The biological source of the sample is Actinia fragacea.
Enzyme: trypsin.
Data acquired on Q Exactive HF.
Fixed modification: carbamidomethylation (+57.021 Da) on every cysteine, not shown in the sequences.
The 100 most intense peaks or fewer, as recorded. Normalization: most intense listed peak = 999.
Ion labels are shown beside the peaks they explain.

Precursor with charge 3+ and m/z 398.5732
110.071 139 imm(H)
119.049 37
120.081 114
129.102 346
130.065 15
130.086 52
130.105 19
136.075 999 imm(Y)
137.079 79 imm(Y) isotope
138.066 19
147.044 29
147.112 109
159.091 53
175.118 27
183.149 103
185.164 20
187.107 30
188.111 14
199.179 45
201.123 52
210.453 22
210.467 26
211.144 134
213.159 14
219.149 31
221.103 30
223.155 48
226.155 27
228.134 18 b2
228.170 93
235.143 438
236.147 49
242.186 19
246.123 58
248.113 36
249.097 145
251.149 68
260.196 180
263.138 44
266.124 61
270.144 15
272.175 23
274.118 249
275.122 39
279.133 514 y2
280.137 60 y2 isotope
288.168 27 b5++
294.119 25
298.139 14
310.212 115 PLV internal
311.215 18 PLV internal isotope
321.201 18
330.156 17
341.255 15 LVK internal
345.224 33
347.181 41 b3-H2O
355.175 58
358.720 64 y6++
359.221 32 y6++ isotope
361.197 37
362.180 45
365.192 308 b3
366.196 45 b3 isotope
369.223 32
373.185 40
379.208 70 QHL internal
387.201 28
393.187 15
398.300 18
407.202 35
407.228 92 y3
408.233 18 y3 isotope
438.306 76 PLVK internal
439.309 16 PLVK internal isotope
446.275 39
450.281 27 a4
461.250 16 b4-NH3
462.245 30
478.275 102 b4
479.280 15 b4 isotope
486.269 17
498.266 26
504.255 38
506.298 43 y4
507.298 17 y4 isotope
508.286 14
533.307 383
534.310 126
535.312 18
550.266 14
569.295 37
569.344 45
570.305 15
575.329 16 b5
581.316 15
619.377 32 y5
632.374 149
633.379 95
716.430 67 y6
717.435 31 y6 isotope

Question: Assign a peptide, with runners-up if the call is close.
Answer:
* VQHLPLVKPY 99%